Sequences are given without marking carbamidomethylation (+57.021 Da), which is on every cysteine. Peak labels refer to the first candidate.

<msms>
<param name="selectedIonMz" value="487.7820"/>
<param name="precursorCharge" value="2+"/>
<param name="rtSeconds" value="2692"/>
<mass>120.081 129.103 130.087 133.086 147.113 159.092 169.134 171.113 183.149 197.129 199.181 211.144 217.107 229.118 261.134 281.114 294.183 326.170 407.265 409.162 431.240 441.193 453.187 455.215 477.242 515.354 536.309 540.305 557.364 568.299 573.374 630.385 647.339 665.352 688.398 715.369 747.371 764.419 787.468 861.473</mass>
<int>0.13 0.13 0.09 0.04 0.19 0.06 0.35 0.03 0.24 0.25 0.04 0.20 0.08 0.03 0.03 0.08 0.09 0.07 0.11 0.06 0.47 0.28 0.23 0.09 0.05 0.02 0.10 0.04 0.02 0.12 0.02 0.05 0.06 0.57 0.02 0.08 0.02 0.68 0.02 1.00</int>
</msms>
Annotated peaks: 120.08 Imm-F, 129.10 y1-H2O, 130.09 y1-NH3, 147.11 y1, 169.13 int. PV-CO, 183.15 a2, 197.13 int. PV, 211.14 b2, 229.12 int. VE, 294.18 y2, 326.17 int. PVE, 407.27 y3, 431.24 y7(2+), 455.22 int. PVEE, 536.31 y4, 540.31 a5, 568.30 b5, 647.34 y5-H2O, 665.35 y5, 715.37 int. PVEELF, 764.42 y6, 861.47 y7
Putative peptide: IPVEELFK
Reliability: 0.99
Modifications: none
Error: +1.0 ppm
Matched intensity: 81%
Bonds covered: 7 of 7
Observed mass: 973.549 Da

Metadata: The sample analysed here came from Homo sapiens. Fragmentation = HCD.